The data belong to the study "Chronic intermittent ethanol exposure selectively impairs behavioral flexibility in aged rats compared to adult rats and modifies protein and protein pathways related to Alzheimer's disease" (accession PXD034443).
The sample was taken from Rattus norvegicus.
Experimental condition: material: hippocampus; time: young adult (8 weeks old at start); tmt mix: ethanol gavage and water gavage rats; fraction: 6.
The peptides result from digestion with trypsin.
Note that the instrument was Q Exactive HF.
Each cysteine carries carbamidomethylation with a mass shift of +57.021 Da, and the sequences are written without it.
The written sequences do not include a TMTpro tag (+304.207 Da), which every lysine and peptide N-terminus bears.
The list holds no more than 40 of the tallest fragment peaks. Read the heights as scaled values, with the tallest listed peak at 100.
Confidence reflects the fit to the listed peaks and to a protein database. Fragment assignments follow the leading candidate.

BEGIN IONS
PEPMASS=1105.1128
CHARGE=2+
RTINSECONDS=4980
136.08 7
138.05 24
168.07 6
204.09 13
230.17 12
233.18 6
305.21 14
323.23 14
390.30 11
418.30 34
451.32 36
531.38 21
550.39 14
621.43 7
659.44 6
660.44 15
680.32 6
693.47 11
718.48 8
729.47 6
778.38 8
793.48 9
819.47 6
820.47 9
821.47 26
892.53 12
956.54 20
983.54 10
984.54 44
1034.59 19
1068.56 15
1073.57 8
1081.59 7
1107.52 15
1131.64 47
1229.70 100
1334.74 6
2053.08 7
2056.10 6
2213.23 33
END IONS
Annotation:
imm. Y 136.08
cleaved tag 305.21
a1 390.30
b1 418.30
y1 451.32
b2 531.38
y2 550.39
y3 621.43
b3 659.44
b4 819.47
Best candidate: LLQCYPPPEDAAVK 99%
Molecular formula: C88[13C]14H163N19[15N]4O28S
Theoretical neutral mass: 2208.2110 Da
Precursor error: +0.0 ppm
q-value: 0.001
Organism: Rattus norvegicus
Observed mass: 2208.211 Da
Order not fixed by the main ion series: Y5-A11